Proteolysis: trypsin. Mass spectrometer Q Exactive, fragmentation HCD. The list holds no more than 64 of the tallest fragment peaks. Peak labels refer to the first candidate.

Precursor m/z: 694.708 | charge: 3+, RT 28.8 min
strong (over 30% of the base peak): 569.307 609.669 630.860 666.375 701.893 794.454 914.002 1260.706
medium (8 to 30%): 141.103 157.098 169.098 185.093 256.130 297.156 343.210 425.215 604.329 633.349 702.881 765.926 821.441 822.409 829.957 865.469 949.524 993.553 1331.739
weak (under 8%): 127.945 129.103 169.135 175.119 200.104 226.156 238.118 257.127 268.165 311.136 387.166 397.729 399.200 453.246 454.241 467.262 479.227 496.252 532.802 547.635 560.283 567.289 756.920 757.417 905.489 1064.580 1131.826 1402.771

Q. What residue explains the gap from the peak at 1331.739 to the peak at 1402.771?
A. The gap amounts to 71.032; the matching residue is alanine (A) at residue mass 71.037.

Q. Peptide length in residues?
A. Length: 21 residues.

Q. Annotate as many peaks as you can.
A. 175.119: y1 | 343.210: y3 | 569.307: y5 | 794.454: y7 | 397.729: y7++ | 993.553: y9 | 1064.580: y10 | 532.802: y10++ | 1260.706: y12 | 630.860: y12++ | 1331.739: y13 | 666.375: y13++ | 1402.771: y14 | 701.893: y14++ | 765.926: y15++ | 829.957: y16++ | 865.469: y17++ | 914.002: y18++ | 609.669: y18+++ | 949.524: y19++ | 633.349: y19+++ | 185.093: b2 | 256.130: b3 | 822.409: b9 | 757.417: b16++ | 454.241: y4-H2O | 905.489: y8-NH3 | 453.246: y8-NH3++ | 756.920: y15-H2O++ | 821.441: y16-NH3++ | 238.118: b3-H2O | 157.098: a2 | 141.103: internal PA-CO | 169.098: internal PA | 200.104: internal AQ | 226.156: internal PK | 257.127: internal QQ | 268.165: internal APV | 297.156: internal PAQ | 399.200: internal AQQA | 425.215: internal PAQQ | 467.262: internal PVAAQ | 496.252: internal PAQQA | 567.289: internal PAQQAA

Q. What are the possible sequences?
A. SPAPAQQAAPVAAQPKPEPAR (confident, 99%)